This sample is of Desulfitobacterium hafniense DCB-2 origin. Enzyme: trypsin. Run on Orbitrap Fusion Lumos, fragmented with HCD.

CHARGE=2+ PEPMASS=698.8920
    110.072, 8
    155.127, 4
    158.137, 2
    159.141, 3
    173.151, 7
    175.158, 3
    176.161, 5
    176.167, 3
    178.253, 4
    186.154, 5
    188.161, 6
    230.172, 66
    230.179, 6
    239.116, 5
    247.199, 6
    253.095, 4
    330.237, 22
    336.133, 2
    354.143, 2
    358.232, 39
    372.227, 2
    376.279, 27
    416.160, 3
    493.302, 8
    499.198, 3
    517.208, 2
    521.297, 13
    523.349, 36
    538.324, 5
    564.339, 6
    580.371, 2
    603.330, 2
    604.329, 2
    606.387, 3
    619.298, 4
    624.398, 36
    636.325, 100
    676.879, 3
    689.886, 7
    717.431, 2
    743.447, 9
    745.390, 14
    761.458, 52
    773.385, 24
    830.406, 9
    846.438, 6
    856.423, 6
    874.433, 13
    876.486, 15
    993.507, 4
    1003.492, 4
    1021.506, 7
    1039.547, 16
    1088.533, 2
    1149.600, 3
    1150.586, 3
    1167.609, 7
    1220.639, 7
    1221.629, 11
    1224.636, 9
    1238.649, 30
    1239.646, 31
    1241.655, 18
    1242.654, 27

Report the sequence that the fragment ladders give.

Precursor m/z = 698.8920, charge = 2+, neutral mass = 1395.769 Da.

y-ion series, C-terminus onward, starting at 19.018 (water plus a proton):
y1 376.279: +357.261 = K(+229.16)
y2 523.349: +147.070 = F
y3 624.398: +101.049 = T
y4 761.458: +137.060 = H
y5 876.486: +115.028 = D
y6 1039.547: +163.061 = Y
From the final y ion to the whole peptide (MH+): 357.23 = Q with the terminal +229.16

b fragments, read from the N-terminus, starting with one proton (1.007):
b1 358.232: +357.225 = Q with the terminal +229.16
b2 521.297: +163.065 = Y
b3 636.325: +115.028 = D
b4 773.385: +137.060 = H
b5 874.433: +101.048 = T
b6 1021.506: +147.073 = F
Remainder from the last b ion to MH+ minus water: 357.26 = K(+229.16)

The peptide matched here is (tmt)-QYDHTFK(tmt); its mass is calculated as 1395.755 Da.

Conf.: 99%
What each peak is:
y1: 376.279
y2: 523.349
y3: 624.398
y4: 761.458
y5: 876.486
y6: 1039.547
b1: 358.232
b2: 521.297
b3: 636.325
b4: 773.385
b5: 874.433
b6: 1021.506
y3-H2O: 606.387
y4-H2O: 743.447
y4-H2O²⁺: 372.227
b3-NH3: 619.298
b5-H2O: 856.423
b6-H2O: 1003.492
a1: 330.237
a2: 493.302
a4: 745.390
a5: 846.438
a6: 993.507
parent-H2O²⁺: 689.886
internal HT: 239.116
internal DH: 253.095
internal DHT-H2O: 336.133
internal DHT: 354.143
internal YDH: 416.160
internal YDHT: 517.208
Imm-H: 110.072
intact tag: 230.172